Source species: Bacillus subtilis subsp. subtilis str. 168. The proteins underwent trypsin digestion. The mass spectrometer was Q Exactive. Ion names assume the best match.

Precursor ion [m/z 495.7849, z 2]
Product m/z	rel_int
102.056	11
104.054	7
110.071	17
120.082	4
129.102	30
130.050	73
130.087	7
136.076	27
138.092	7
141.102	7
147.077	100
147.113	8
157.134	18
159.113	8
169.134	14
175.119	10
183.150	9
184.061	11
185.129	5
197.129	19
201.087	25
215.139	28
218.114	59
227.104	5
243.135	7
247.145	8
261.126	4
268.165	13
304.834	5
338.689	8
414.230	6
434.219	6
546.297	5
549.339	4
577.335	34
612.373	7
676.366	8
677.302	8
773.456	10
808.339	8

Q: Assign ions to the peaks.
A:
ion	m/z
y1 +Q	147.077
y2 +A	218.114
y6	676.366
b5	577.335
b7 +PV	773.456
y1-17	130.050
y2-17	201.087
a5	549.339
int(PV-28)	169.134
int(PV)	197.129
int(YP)	261.126
int(PVA)	268.165
imm(Y)	136.076

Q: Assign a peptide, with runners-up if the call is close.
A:
* KVSVYPVAQ, confident

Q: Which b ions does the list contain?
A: b5 and b7.

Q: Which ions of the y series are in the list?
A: y1, y2 and y6.